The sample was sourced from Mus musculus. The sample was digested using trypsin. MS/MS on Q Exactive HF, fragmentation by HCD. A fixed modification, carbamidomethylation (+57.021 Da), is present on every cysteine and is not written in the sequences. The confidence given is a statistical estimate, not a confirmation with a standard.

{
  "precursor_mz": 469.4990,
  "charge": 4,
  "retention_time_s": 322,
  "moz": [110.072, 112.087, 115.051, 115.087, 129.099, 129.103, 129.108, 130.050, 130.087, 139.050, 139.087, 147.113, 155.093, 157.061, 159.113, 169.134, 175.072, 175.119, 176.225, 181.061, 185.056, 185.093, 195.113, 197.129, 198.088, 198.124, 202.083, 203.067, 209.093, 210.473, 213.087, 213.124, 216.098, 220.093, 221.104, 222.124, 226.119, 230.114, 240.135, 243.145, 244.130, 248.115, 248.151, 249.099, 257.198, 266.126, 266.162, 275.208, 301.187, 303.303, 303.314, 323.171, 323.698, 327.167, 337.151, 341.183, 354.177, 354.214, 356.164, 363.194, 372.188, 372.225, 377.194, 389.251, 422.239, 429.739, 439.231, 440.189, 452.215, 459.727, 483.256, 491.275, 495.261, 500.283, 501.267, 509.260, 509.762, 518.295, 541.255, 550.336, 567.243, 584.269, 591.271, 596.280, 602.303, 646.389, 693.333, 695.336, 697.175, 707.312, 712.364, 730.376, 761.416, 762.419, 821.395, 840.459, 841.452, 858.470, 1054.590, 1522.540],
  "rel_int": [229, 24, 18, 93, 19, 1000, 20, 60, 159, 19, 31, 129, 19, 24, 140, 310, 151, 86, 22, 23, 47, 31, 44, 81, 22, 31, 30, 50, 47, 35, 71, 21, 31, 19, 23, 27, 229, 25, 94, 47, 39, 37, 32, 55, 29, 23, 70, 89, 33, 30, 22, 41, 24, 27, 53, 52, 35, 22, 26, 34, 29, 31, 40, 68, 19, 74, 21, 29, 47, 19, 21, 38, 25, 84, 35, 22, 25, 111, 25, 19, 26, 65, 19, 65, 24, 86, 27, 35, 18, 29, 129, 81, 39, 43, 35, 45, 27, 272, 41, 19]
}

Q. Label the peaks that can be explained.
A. imm. H 110.072 | y1-H2O 129.103 | y1-NH3 130.087 | y1 147.113 | a2 175.072 | b2-H2O 185.056 | b2 203.067 | y2-H2O 257.198 | y2 275.208 | int(PQP) 323.171 | y5^2 323.698 | int(PDK) 341.183 | int(KEN-H2O) 354.177 | int(KPQ) 354.214 | int(KEN) 372.188 | y3-NH3 372.225 | y3 389.251 | int(PQPV) 422.239 | y7^2 429.739 | b8^2 459.727 | int(QHKP) 491.275 | y4-H2O 500.283 | y4-NH3 501.267 | b9^2 509.260 | b9^2 M+1 509.762 | y4 518.295 | int(PDKEN) 584.269 | b5 596.280 | y5 646.389 | b6 693.333 | int(PDKENK) 712.364 | y6 761.416 | b7 821.395 | y7-H2O 840.459 | y7 858.470 | y9 1054.590

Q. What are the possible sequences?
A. DSQHKPQPVPDKENKK (firm)

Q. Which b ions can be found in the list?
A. b2, b5, b6, b7, b8 and b9.

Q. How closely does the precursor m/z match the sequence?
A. Using the theoretical m/z of 469.4984, one obtains an error of +1.2 ppm.

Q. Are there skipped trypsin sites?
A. Missed after K12 and K15; count 2.